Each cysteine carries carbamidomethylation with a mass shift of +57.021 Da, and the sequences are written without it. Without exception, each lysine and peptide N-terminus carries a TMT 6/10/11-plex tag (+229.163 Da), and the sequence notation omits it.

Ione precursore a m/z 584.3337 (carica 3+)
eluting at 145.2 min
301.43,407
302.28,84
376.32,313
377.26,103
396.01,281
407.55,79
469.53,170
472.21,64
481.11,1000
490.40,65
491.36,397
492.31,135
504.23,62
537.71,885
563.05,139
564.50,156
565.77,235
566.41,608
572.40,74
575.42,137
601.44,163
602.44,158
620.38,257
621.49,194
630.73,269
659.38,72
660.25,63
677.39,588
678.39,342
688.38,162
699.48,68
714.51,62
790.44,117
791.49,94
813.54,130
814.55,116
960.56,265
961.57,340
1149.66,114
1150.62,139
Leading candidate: LIEEVM(ox)IGEDK with an M+1 precursor - 0.85 / FPQNGLYTPQK - 0.10
Molecular formula: C71[13C]8H134N14[15N]2O25S | Share of listed intensity explained: 63% | Bond coverage: 7 of 10 | Precursor neutral mass: 1749.979 Da (M+1 peak)
What each peak is for the first candidate: y1 (376.32); y1 isotope (377.26); y5^2 (396.01); b5^2 (407.55); y6^2 (469.53); b6^2 (481.11); y2 (491.36); y2 isotope (492.31); b7^2 (537.71); b8^2 (565.77); y3 (620.38); b9^2 (630.73); y4-H2O (659.38); y4 (677.39); y4 isotope (678.39); b4 (714.51); y5 (790.44); b5 (813.54); b6 (960.56)

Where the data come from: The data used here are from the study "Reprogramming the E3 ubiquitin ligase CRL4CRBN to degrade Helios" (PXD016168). Organism(s): Homo sapiens. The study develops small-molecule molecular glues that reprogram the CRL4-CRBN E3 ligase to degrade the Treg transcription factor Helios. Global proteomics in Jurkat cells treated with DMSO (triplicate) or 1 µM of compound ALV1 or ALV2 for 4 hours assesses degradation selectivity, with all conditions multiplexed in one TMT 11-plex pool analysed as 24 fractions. Conditions of this sample: run type: fraction series; strain: Jurkat; material: cells; health: T-cell acute lymphoblastic leukemia cell line; time: 4 hours; tmt channels: vehicle (DMSO) x3, ALV1 1 µM, ALV2 1 µM; fraction: 9. For digestion, trypsin was used. Fragmentation was carried out by CID, with Orbitrap Fusion Lumos as the instrument. Fragment m/z values are accurate only to about 0.5.